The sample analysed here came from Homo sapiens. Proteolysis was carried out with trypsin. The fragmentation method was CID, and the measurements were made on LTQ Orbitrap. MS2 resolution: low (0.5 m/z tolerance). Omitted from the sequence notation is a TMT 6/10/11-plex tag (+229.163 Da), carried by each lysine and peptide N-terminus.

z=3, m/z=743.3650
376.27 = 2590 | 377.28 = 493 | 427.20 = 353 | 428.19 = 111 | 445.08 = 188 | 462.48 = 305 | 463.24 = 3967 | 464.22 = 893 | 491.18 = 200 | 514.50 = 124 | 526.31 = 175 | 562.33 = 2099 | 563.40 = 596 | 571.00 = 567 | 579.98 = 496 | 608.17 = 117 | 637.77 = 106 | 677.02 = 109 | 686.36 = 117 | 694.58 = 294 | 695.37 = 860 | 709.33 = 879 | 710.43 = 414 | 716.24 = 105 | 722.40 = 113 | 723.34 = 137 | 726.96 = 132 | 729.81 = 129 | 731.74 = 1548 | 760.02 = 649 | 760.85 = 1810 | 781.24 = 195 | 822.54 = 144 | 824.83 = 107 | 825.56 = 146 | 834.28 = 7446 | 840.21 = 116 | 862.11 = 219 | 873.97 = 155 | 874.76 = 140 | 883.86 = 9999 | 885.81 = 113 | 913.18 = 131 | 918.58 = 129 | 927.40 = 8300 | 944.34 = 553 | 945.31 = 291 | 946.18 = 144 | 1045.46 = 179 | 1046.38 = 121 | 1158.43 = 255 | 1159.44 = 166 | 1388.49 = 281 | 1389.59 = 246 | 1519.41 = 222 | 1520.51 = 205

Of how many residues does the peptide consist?
Number of residues: 15.

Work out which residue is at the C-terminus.
Lysine [K].

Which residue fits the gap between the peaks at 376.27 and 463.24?
Observed difference: 86.97. Matching residue: serine (S). Residue mass: 87.03.

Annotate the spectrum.
b13++ 883.86; b14++ 927.40; b12++ 834.28; y2 463.24; y1 376.27; y3 562.33; y2 iso1 464.22; y4 709.33; y3 iso1 563.40; b6 944.34; b8++ 579.98; y1 iso1 377.28; y4 iso1 710.43; b6 iso1 945.31; b10 1388.49; b8 1158.43; b10 iso1 1389.59; b8 iso1 1159.44

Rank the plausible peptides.
TDGDYYTLDDMFVSK
Estimated confidence: firm

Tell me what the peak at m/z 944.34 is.
It is b6 at m/z 944.34: the first 6 residues (TDGDYY), charge 1+.

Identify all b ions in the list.
b6, b8, b10, b12, b13 and b14.

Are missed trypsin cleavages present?
It has none.

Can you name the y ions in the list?
y1, y2, y3 and y4.